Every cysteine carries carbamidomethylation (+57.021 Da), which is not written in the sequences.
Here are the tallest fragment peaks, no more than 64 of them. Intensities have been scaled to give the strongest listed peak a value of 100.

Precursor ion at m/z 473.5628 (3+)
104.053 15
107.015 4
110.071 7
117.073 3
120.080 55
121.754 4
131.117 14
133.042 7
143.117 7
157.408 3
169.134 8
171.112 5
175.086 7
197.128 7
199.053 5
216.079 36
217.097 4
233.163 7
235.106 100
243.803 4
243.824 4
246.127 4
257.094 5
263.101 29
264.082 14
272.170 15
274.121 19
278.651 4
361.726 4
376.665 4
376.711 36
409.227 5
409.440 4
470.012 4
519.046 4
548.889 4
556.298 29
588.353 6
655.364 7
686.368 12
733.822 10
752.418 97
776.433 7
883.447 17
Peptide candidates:
- DFLCMPVFHPR, firm
Theoretical neutral mass: 1417.6635 Da
Share of listed intensity explained: 72%
Protein: Protein arginine N-methyltransferase 5 (PRMT5, O14744)
Residues: 39-49
Stretches of unproven order: D1-F2, L3-C4, P10-R11
Peak assignments: a2 at 235.106 | y6 at 752.418 | Imm-F at 120.080 | y6^2 at 376.711 | y4 at 556.298 | b2 at 263.101 | internal-LC at 274.121 | y7 at 883.447 | y2 at 272.170 | Imm-M at 104.053 | internal-PV-CO at 169.134 | y5 at 655.364 | internal-PV at 197.128 | Imm-H at 110.071 | Imm-C(cam) at 133.042 | y3 at 409.227 | internal-LC-CO at 246.127 | y4^2 at 278.651

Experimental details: The biological source of the sample is Homo sapiens. Recorded for this sample: strain: HCA2-hTert; material: primary fibroblasts; genotype: ATG7 knockout; treatment: heavy SILAC labeling (13C6 Arg, 13C6 Lys); time: 6 days of labeling; medium: SILAC MEM with 15% dialyzed FBS; setting: confluent quiescent culture. Note that fragmentation was by HCD.